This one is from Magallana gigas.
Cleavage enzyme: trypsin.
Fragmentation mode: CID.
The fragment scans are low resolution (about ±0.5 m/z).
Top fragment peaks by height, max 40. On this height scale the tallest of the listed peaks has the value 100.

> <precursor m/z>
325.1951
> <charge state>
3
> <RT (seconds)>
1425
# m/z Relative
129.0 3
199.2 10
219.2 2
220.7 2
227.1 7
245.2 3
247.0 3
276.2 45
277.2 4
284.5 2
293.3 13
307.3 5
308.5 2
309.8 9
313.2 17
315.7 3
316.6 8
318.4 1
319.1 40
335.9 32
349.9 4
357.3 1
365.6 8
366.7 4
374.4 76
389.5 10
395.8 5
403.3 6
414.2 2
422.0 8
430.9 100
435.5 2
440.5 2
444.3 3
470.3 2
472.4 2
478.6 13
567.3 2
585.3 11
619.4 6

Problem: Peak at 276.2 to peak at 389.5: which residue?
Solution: The difference is 113.3, which corresponds to leucine or isoleucine (L/I), residue mass 113.1.

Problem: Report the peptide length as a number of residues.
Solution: Residues: 8.

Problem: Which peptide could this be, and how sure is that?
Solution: LLKDDLTR
Confidence: 98%

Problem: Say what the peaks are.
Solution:
  276.2 y2
  389.5 y3
  619.4 y5
  374.4 y6^2
  430.9 y7^2
  470.3 b4
  585.3 b5
  293.3 b5^2
  349.9 b6^2
  422.0 y7-H2O^2
  199.2 a2
  319.1 parent-H2O^3

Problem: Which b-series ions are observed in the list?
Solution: b4, b5 and b6.